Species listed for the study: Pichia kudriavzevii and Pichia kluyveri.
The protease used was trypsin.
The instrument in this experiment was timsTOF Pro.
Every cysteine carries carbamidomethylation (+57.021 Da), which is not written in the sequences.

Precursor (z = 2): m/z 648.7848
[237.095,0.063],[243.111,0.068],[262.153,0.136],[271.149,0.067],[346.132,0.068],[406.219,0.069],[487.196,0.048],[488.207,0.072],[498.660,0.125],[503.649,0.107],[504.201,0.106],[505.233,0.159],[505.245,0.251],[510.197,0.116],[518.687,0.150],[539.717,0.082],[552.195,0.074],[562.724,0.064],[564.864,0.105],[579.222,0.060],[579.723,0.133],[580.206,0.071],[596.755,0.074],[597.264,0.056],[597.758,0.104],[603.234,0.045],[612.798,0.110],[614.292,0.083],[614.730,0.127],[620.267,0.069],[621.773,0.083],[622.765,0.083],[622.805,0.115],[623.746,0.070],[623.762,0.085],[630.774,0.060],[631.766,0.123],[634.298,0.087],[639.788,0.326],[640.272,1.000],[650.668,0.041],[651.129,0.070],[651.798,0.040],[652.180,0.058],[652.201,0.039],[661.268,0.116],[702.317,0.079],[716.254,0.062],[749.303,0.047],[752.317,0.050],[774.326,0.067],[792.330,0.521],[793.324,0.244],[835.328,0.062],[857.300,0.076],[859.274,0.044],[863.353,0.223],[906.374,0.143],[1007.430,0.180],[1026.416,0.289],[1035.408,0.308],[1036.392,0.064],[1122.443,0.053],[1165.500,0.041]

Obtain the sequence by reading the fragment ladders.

With a charge of 2+, the precursor at m/z 648.7848 amounts to 1295.555 Da as a neutral molecule.

y series (read from the C-terminus; start 19.018, water plus a proton):
y2 262.153: +243.135 = possibly D + K, or R + S (order not shown)
y4 505.233: +243.080 = possibly D + Q, or E + N (order not shown)
y5 620.267: +115.034 = D
y6 749.303: +129.036 = E
y7 863.353: +114.050 = N
y8 1026.416: +163.063 = Y
Intact peptide (MH+) less the final y ion: 270.15 = possibly N + R (order not shown)

We read the b series from the N-terminus, starting from a proton (1.007):
b2 271.149: +270.142 = possibly N + R (order not shown)
b ion 792.330: +521.181 = residues left unassigned
b ion 906.374: +114.044 = N
b ion 1035.408: +129.034 = E
b ion 1122.443: +87.035 = S
Spacing between the final b ion and MH+ minus water: 156.11 = R

Putting the steps together: [270.142 Da]YNEDNESR. This is not a full sequence.

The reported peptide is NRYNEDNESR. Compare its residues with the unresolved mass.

270.142 Da is NR, whose residues add up to 270.144.
Total: 1295.549 Da calculated, 1295.555 Da from the precursor.

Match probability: 99%
Identified fragments: y2 = 262.153, b2 = 271.149, a3 = 406.219, y4-NH3 = 488.207, y4 = 505.233, y5-NH3 = 603.234, y5 = 620.267, precursor-H2O^2+ = 639.788, precursor-NH3^2+ = 640.272, y6 = 749.303, b6-H2O = 774.326, b6 = 792.330, y7 = 863.353, b7 = 906.374, y8 = 1026.416, b8 = 1035.408, b9 = 1122.443, y9-NH3 = 1165.500